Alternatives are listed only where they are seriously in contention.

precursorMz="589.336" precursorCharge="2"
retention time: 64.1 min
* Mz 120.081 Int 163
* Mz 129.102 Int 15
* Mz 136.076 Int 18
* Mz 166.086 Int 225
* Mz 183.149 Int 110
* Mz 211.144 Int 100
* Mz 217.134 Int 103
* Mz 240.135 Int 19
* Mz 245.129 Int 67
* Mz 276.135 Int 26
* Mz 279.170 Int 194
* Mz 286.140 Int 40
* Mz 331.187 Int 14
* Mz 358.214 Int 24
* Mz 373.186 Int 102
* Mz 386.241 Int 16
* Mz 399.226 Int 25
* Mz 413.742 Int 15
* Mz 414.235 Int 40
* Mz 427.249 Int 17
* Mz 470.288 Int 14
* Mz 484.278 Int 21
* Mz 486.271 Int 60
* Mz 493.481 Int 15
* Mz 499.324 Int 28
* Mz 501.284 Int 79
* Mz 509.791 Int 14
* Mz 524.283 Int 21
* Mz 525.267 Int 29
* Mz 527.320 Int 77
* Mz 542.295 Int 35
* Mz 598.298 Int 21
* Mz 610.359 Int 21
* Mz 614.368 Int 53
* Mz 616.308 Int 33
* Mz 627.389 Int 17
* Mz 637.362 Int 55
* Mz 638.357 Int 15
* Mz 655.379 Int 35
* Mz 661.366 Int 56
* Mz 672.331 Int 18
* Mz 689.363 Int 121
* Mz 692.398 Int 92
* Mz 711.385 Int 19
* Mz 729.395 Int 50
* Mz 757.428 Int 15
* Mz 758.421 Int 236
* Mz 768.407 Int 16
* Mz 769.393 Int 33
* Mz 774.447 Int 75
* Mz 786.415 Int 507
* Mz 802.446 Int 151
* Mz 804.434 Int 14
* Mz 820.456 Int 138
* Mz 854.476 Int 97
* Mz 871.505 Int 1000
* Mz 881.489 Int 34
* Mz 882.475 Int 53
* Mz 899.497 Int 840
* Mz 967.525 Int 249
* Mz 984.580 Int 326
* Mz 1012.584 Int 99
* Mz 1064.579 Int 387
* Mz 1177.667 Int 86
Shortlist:
* LPFQKDGIIF (0.99)
Modifications: none | Backbone bonds with an ion: 9 of 9 | From protein: DNA annealing helicase and endonuclease ZRANB3 (ZRANB3, Q5FWF4)
Peak annotations: 871.505 -> a8; 899.497 -> b8; 786.415 -> b7; 1064.579 -> y9; 967.525 -> y8; 758.421 -> a7; 166.086 -> y1; 279.170 -> y2; 120.081 -> immonium F; 802.446 -> y7-18; 820.456 -> y7; 183.149 -> a2; 217.134 -> internal-PF-28; 373.186 -> internal-PFQ; 211.144 -> b2; 1012.584 -> b9; 692.398 -> y6; 1177.667 -> precursor; 501.284 -> internal-PFQK; 245.129 -> internal-PF; 486.271 -> b4; 882.475 -> b8-17; 614.368 -> b5; 729.395 -> b6; 414.235 -> internal-KDGI; 286.140 -> internal-DGI; 881.489 -> b8-18; 616.308 -> internal-PFQKD; 769.393 -> b7-17; 276.135 -> internal-FQ; 399.226 -> internal-DGII; 358.214 -> b3; 524.283 -> y9-17^2+; 711.385 -> b6-18; 768.407 -> b7-18

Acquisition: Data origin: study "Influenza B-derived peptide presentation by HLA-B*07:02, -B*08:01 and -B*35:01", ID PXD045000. Organism: Homo sapiens. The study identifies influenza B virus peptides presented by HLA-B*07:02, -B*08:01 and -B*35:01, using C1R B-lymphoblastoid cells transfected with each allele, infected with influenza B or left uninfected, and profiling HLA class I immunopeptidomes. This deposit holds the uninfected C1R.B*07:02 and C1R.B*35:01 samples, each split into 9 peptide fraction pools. The sample: strain: C1R.B*35:01; material: B-lymphoblastoid cells; genotype: transfected with HLA-B*35:01; treatment: uninfected; extract: HLA class I peptides immunopurified with W6/32 antibody; fraction: pool 6. The peptides went into the measurement without being digested by a protease. Mass spectrometer: Q Exactive.